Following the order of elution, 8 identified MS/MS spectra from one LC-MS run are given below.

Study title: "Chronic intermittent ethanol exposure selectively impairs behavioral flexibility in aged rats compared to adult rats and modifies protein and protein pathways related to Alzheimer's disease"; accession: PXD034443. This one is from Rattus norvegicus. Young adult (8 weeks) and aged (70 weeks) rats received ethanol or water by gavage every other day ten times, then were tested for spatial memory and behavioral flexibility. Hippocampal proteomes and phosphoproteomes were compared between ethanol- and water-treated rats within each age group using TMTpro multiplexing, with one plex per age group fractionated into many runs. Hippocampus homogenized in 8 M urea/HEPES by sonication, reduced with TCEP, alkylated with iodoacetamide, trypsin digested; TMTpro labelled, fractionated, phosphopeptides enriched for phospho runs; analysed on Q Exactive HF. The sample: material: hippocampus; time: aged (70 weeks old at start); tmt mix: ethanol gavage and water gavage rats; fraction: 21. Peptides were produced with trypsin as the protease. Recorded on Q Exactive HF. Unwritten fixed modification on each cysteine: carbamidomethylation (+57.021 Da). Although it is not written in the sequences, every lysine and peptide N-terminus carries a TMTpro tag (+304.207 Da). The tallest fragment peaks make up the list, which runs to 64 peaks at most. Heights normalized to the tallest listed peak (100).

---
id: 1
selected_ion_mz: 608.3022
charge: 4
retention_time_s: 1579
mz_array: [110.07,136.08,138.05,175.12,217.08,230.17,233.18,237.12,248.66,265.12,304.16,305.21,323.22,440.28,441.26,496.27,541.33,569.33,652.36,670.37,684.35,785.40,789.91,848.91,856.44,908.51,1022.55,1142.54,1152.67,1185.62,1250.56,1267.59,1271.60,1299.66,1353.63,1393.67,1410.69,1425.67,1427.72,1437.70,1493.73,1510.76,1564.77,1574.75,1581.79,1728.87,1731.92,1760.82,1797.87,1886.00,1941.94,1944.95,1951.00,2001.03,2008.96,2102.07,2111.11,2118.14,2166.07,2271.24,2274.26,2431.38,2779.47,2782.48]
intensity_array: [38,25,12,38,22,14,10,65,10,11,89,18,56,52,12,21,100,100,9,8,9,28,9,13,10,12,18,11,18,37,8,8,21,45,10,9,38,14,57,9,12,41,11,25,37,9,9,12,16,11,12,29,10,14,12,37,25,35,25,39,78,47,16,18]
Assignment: TYTDAM(ox)QNYNGKDER (high, 99%)
Theoretical neutral mass: 2429.1778 Da; Matched intensity: 46%; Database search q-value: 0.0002; Taxon: Rattus norvegicus; Measured neutral mass: 2429.180 Da; Residues the ladder does not order: T1-Y2, G11-D13
Identified fragments:
136.08,immonium Y
175.12,y1
304.16,y2
305.21,cleaved tag
541.33,a2
569.33,b2
652.36,b3-H2O
670.37,b3
785.40,b4
856.44,b5
908.51,y5
1022.55,y6
1185.62,y7
1299.66,y8
1410.69,y9-NH3
1427.72,y9
1510.76,y10-CH4SO
1574.75,y10
1581.79,y11-CH4SO
1760.82,y12
1797.87,y13-CH4SO

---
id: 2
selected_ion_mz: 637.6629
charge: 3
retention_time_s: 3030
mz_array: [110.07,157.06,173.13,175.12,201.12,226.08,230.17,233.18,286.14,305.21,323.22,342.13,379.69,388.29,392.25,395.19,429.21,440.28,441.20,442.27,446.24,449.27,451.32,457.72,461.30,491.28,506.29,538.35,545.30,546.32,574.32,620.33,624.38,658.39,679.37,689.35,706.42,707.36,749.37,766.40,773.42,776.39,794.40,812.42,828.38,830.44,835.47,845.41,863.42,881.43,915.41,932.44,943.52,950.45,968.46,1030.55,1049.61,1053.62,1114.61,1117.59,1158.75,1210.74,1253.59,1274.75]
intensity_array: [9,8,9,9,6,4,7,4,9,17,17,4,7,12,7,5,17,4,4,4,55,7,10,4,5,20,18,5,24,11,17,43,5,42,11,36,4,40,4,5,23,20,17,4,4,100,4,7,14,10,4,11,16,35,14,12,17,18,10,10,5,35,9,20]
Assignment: SGGNSSSSLGDIVPSSR (high, 99%)
Theoretical neutral mass: 1909.9666 Da; Matched intensity: 67%; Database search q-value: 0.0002; Taxon: Rattus norvegicus; Measured neutral mass: 1909.967 Da; Residues the ladder does not order: P14-S16
Identified fragments:
173.13,internal SL-CO
175.12,y1
201.12,internal SL
286.14,internal LGD
305.21,cleaved tag
392.25,b1
429.21,y4-NH3
446.24,y4
449.27,b2
506.29,b3
545.30,y5
620.33,b4
658.39,y6
679.37,a5
689.35,b5-H2O
707.36,b5
766.40,a6
773.42,y7
776.39,b6-H2O
794.40,b6
812.42,y8-H2O
830.44,y8
863.42,b7-H2O
881.43,b7
943.52,y9
950.45,b8-H2O
968.46,b8
1030.55,y10
1117.59,y11
1253.59,b11

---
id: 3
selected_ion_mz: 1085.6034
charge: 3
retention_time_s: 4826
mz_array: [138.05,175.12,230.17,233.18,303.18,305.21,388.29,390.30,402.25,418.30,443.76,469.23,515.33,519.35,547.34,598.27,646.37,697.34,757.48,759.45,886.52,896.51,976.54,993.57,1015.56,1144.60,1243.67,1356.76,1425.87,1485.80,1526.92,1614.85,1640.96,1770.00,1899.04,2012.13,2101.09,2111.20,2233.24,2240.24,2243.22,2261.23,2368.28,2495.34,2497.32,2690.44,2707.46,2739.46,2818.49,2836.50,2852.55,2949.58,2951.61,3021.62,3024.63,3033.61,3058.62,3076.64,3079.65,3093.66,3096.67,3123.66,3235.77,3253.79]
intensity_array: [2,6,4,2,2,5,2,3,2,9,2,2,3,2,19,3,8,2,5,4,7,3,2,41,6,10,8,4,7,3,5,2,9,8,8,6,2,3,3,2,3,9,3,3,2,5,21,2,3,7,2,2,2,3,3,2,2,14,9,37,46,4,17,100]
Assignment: LEPLEEEVIEENTKPHIMLVQR (high, 99%)
Theoretical neutral mass: 3253.7877 Da; Matched intensity: 40%; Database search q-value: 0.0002; Taxon: Rattus norvegicus; Measured neutral mass: 3253.788 Da; Residues the ladder does not order: P3-L4
Identified fragments:
175.12,y1
303.18,y2
305.21,cleaved tag
390.30,a1
402.25,y3
418.30,b1
469.23,internal EPLE
515.33,y4
519.35,a2
547.34,b2
598.27,internal PLEEE
646.37,y5
697.34,internal PLEEEV
757.48,b4
759.45,y6
886.52,b5
896.51,y7
976.54,y8-NH3
993.57,y8
1015.56,b6
1144.60,b7
1243.67,b8
1356.76,b9
1425.87,y9
1485.80,b10
1526.92,y10
1614.85,b11
1640.96,y11
1770.00,y12
1899.04,y13
2012.13,y14
2111.20,y15
2240.24,y16
2690.44,y20-H2O

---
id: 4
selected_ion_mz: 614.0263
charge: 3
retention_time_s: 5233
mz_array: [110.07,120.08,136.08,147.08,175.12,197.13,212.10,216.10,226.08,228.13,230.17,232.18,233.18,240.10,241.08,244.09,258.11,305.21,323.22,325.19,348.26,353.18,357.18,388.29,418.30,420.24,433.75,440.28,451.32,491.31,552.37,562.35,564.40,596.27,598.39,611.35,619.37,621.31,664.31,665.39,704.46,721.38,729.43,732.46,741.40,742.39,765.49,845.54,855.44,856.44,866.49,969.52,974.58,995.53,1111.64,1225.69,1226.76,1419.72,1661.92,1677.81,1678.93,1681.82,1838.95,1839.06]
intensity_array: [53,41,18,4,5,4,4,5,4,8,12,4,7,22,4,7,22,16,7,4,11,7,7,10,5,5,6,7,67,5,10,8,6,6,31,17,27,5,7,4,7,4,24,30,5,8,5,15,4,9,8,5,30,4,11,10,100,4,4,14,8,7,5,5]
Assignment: SVAGILEHMFK (high, 99%)
Theoretical neutral mass: 1839.0574 Da; Matched intensity: 49%; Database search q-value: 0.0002; Taxon: Rattus norvegicus; Measured neutral mass: 1839.057 Da; Residues the ladder does not order: S1-V2
Identified fragments:
110.07,immonium H
120.08,immonium F
228.13,internal VAG
305.21,cleaved tag
433.75,y4^2
451.32,y1
491.31,b2
562.35,b3
598.39,y2
611.35,y7^2
619.37,b4
704.46,a5
729.43,y3
732.46,b5
845.54,b6
866.49,y4
974.58,b7
995.53,y5
1111.64,b8

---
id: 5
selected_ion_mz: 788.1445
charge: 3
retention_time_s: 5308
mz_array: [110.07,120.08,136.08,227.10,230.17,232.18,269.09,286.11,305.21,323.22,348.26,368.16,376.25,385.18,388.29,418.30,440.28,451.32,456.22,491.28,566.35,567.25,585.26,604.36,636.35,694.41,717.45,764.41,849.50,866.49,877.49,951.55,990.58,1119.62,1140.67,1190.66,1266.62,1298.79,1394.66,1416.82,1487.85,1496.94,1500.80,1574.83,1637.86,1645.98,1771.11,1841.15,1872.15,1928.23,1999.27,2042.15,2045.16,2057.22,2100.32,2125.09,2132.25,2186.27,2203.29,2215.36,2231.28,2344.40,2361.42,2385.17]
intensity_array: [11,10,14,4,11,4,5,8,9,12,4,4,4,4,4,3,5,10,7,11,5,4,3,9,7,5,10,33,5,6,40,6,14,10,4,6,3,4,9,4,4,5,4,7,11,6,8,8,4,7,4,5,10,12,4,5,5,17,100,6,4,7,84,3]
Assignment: ADLIAYLKKATNE (fairly high, 90%)
Theoretical neutral mass: 2361.4089 Da; Matched intensity: 15%; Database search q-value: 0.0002; Taxon: Rattus norvegicus; Measured neutral mass: 2361.412 Da; Residues the ladder does not order: A5-Y6, K9-N12
Identified fragments:
136.08,immonium Y
305.21,cleaved tag
348.26,a1
376.25,b1
491.28,b2
604.36,b3
717.45,b4
866.49,y5
951.55,b6
1298.79,y6
1496.94,b8
1645.98,y9
1872.15,y11
2215.36,b12

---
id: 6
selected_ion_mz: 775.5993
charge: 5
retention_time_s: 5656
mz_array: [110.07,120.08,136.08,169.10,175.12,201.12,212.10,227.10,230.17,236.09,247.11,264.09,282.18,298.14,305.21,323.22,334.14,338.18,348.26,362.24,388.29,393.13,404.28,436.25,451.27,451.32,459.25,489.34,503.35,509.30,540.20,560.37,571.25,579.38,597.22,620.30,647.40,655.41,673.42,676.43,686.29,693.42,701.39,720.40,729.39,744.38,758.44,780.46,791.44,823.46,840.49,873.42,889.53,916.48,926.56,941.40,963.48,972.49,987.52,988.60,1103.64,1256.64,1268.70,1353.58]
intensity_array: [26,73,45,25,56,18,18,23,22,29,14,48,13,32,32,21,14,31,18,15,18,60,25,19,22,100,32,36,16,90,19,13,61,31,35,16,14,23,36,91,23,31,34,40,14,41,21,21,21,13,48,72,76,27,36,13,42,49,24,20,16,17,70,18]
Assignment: GFPNAGDLSDVEFDASLSNASGTESLALQPQK (fairly high, 90%)
Theoretical neutral mass: 3872.9565 Da; Matched intensity: 28%; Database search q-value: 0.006; Taxon: Rattus norvegicus; Measured neutral mass: 3872.960 Da; Residues the ladder does not order: P3-N4, G6-D7, L8-L26, A27-Q29
Identified fragments:
120.08,immonium F
305.21,cleaved tag
334.14,internal FDA
362.24,b1
451.32,y1
509.30,b2
579.38,y2
676.43,y3
701.39,y10-NH3^2
720.40,b4
791.44,b5
963.48,b7
988.60,y6

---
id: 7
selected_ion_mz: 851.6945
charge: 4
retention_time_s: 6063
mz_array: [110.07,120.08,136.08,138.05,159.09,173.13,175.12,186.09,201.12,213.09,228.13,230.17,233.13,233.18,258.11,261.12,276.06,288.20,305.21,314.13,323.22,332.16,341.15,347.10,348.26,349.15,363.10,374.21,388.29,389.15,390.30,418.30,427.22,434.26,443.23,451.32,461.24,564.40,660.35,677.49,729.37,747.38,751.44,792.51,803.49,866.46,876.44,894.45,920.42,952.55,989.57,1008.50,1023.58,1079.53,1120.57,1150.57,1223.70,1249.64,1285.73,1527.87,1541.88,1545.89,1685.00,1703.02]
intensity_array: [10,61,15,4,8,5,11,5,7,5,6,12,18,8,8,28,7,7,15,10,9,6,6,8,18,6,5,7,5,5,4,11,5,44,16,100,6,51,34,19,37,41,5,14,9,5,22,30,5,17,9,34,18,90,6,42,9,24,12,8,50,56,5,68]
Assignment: EPESFNAAVQETEAPYISIACDLIK (high, 99%)
Theoretical neutral mass: 3402.7514 Da; Matched intensity: 66%; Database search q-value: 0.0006; Taxon: Rattus norvegicus; Measured neutral mass: 3402.749 Da; Residues the ladder does not order: P2-E3, Q10-I17, S18-I19
Identified fragments:
120.08,immonium F
136.08,immonium Y
173.13,internal IS-CO
186.09,internal NA
201.12,internal IS
228.13,internal VQ
258.11,internal QE
276.06,internal CD
305.21,cleaved tag
314.13,internal PES
332.16,internal APY
347.10,internal ACD
349.15,internal SFN
374.21,internal PYI
389.15,internal CDL
434.26,b1
451.32,y1
461.24,internal PYIS
564.40,y2
660.35,b3
677.49,y3
729.37,b4-H2O
747.38,b4
792.51,y4
866.46,a5
876.44,b5-H2O
894.45,b5
952.55,y5
1008.50,b6
1023.58,y6
1079.53,b7
1150.57,b8
1223.70,y8
1249.64,b9

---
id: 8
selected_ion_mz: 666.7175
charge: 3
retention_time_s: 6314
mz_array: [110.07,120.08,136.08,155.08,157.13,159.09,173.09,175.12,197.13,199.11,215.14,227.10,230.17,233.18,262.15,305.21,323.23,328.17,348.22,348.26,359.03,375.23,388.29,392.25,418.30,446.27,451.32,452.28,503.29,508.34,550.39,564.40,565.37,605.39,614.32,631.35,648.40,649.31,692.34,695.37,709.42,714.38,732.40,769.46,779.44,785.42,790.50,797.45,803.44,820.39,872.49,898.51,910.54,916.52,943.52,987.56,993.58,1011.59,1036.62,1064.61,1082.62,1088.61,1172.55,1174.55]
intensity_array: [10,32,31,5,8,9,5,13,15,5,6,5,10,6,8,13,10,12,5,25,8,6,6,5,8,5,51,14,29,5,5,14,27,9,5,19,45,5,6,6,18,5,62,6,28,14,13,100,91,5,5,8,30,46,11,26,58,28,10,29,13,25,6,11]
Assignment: FLTMLTAIATQGAISR (high, 99%)
Theoretical neutral mass: 1997.1304 Da; Matched intensity: 70%; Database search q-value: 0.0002; Taxon: Rattus norvegicus; Measured neutral mass: 1997.131 Da; Residues the ladder does not order: T3-M4
Identified fragments:
120.08,immonium F
155.08,internal TA-H2O
173.09,internal TA
175.12,y1
197.13,internal LT-H2O
215.14,internal LT
262.15,y2
305.21,cleaved tag
375.23,y3
446.27,y4
452.28,b1
503.29,y5
565.37,b2
614.32,y6-NH3
631.35,y6
648.40,b3-H2O
714.38,y7-H2O
732.40,y7
769.46,a4
779.44,b4-H2O
785.42,y8-H2O
797.45,b4
803.44,y8
898.51,y9-H2O
910.54,b5
916.52,y9
987.56,y10
993.58,b6-H2O
1011.59,b6
1064.61,b7-H2O
1082.62,b7
1088.61,y11